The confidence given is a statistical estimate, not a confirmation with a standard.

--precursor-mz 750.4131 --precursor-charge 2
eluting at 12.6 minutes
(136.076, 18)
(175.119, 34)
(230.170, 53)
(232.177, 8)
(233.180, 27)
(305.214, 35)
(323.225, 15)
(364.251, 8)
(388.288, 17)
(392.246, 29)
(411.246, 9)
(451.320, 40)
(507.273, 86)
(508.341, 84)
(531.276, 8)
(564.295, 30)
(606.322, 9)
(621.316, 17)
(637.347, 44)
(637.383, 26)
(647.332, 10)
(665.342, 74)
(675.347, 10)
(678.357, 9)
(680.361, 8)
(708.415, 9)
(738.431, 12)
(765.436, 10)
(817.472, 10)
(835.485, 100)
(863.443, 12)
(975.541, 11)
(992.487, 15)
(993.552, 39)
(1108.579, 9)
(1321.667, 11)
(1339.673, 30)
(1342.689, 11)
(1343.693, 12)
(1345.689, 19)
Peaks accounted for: 451.320 y1 +K[TMTpro]; 508.341 y2 +G; 637.383 y3 +E; 738.431 y4 +T; 835.485 y5 +P; 993.552 y7 +GT; 1108.579 y8 +D; 392.246 b1 +[TMTpro]-S; 507.273 b2 +D; 564.295 b3 +G; 665.342 b4 +T; 863.443 b6 +PT; 992.487 b7 +E; 817.472 y5-H2O; 975.541 y7-H2O; 647.332 b4-H2O; 364.251 a1; 637.347 a4; 305.214 cleaved tag
Possible peptides:
* [TMTpro]-SDGTPTEGK[TMTpro] - confident, 99%
Modified residues: a TMTpro tag on the N-terminus and a TMTpro tag on K9
Calculated mass: 1498.8124 Da
Precursor error: -0.5 ppm
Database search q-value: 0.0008
Residues the ladder does not order: none

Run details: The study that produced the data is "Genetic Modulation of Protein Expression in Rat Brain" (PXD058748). The material is from Rattus norvegicus. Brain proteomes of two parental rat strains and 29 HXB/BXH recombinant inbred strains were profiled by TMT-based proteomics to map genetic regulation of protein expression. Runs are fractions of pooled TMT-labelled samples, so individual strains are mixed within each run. Sample details: material: whole brain. The peptides come from proteins digested with trypsin. Fragmentation: HCD; instrument: Orbitrap Fusion.